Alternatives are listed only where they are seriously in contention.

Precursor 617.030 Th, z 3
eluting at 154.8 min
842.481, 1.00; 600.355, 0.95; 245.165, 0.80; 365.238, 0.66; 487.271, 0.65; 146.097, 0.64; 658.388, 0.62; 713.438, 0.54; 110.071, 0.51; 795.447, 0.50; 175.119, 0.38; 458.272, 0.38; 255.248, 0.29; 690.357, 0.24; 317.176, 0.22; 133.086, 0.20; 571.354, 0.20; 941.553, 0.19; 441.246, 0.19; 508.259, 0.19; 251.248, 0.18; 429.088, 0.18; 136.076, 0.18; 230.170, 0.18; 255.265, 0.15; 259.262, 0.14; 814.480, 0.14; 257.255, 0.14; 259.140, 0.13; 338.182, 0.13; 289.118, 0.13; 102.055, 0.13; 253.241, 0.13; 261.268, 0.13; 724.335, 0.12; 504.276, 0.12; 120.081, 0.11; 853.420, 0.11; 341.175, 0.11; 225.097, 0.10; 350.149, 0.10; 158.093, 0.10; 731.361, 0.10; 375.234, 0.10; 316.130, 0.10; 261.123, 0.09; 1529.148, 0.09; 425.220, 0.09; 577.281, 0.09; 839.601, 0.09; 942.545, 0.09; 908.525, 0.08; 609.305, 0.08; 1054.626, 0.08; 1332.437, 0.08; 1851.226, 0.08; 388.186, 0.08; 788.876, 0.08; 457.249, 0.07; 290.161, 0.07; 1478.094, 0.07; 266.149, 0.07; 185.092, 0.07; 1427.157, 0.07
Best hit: (tmt)-GAEILEVLHSLPSVR
Confidence: high, 99%
PTMs: a TMT 6/10/11-plex tag on the N-terminus | Formula: C80[13C]4H142N21[15N]O24 | Share of listed intensity explained: 50% | Bond coverage: 10 of 14 | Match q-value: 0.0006 | Order not shown by the fragments: G1-E3, P12-V14
Ions assigned:
ion	m/z
b6	842.481
b4	600.355
b3	487.271
y6	658.388
b5	713.438
imm(H)	110.071
y7	795.447
y1	175.119
y4	458.272
y5	571.354
b7	941.553
y4-NH3	441.246
tag ion	230.170
internal LHS	338.182
imm(E)	102.055
internal HS	225.097
y1-NH3	158.093
y8	908.525
b8	1054.626
internal PS	185.092

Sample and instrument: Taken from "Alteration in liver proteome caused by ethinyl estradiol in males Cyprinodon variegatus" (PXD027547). The specimen is from Cyprinodon variegatus. Experimental condition: run type: fraction series; material: liver; sex: male; TMT mix: 5 ethinyl estradiol 100 ng/L pools and 5 solvent control (DMSO) pools; time: 7 days exposure. Proteins were subjected to digestion with trypsin. The mass spectrometer used for acquisition was LTQ Orbitrap Elite.